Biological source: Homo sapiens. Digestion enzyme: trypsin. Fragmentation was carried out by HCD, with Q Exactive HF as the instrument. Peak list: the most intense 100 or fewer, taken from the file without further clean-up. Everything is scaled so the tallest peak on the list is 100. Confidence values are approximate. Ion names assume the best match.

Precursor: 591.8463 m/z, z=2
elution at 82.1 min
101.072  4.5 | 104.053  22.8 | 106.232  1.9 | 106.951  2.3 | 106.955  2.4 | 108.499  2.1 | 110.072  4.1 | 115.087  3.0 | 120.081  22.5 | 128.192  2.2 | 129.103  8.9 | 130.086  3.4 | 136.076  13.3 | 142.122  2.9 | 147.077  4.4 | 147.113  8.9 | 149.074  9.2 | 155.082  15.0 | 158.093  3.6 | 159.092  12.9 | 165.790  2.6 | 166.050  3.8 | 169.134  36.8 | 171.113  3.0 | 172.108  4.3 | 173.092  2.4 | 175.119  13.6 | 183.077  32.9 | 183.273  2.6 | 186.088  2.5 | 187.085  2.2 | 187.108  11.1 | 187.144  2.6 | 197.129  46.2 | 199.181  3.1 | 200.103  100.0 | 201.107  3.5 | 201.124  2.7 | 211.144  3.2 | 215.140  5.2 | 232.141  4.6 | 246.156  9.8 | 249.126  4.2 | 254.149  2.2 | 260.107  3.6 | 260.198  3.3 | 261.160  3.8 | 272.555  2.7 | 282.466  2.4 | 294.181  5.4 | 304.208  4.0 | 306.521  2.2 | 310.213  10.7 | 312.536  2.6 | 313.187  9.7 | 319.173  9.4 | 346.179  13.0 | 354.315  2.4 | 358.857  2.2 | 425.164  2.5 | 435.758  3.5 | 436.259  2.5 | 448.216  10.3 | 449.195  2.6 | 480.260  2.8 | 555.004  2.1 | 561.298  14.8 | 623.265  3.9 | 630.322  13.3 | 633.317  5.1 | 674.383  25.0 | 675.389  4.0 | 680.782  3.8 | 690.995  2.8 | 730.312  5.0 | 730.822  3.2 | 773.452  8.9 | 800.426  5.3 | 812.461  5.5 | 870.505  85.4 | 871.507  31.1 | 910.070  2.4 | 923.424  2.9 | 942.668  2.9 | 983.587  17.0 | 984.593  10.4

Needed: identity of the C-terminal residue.
R, that is, arginine.

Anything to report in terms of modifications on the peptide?
Yes: deamidation on Q8.

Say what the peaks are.
175.119 (y1 +R); 232.141 (y2 +G); 319.173 (y3 +S); 448.216 (y4 +Q[+0.9840]); 561.298 (y5 +L); 674.383 (y6 +L); 773.452 (y7 +V); 870.505 (y8 +P); 435.758 (y8²⁺); 983.587 (y9 +L); 200.103 (b2 +AQ); 313.187 (b3 +L); 158.093 (y1-NH3); 183.077 (b2-NH3); 172.108 (a2); 169.134 (int(PV-CO)); 197.129 (int(PV)); 211.144 (int(LP)); 310.213 (int(LPV)); 101.072 (imm(Q)); 201.107 (b2 M+1); 436.259 (y8²⁺ M+1); 675.389 (y6 M+1); 871.507 (y8 M+1); 984.593 (y9 M+1)

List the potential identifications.
#1 AQLPVLLQ[+0.9840]SGR (confidence 0.99)